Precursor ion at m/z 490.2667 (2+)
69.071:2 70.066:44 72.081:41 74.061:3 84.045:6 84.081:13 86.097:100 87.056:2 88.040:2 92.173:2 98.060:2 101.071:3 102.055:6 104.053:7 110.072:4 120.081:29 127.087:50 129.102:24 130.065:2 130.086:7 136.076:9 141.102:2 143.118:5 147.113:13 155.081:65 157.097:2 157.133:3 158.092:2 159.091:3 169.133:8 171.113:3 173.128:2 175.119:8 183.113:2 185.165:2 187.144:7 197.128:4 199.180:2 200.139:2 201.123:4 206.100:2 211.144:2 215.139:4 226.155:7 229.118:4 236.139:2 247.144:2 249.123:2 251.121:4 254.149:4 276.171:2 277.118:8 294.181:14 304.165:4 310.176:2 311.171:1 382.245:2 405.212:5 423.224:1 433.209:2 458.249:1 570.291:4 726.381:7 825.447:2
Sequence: GPVGVFEFK
Conf.: 0.99
Molecular formula: C48H70N10O12 | Monoisotopic mass: 978.5175 Da | Mass error: +1.4 ppm | Share of listed intensity explained: 65% | Bond coverage: 7 of 8 | Source protein: Phosphoglycerate kinase (pgk, B6EMW2) | Organism: Aliivibrio salmonicida | Observed mass: 978.519 Da | Termini: one end was not made by the enzyme | Order not fixed by the main ion series: G1-P2
Explained peaks: imm P at 70.066; imm V at 72.081; imm E-H2O at 84.045; imm K-NH3 at 84.081; imm E at 102.055; imm F at 120.081; a2+ at 127.087; y1-H2O+ at 129.102; y1-NH3+ at 130.086; y1+ at 147.113; b2+ at 155.081; internal VG at 157.097; internal PV-CO at 169.133; internal PV at 197.128; a3+ at 226.155; b3-H2O+ at 236.139; internal VF at 247.144; internal FE-CO at 249.123; b3+ at 254.149; y2-H2O+ at 276.171; internal FE at 277.118; y2+ at 294.181; internal GVF at 304.165; b4+ at 311.171; y3-H2O+ at 405.212; y3+ at 423.224; internal GVFE at 433.209; y4+ at 570.291; y6+ at 726.381; y7+ at 825.447

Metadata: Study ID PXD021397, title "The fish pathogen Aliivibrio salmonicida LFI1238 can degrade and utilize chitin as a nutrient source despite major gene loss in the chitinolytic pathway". In terms of species, the sample is from Aliivibrio salmonicida LFI1238. Recorded for this sample: strain: LFI1238; medium: minimal medium with 1% beta-chitin as sole carbon source; time: mid-exponential phase. Proteolysis: trypsin. Instrument: Q Exactive; fragmentation: HCD.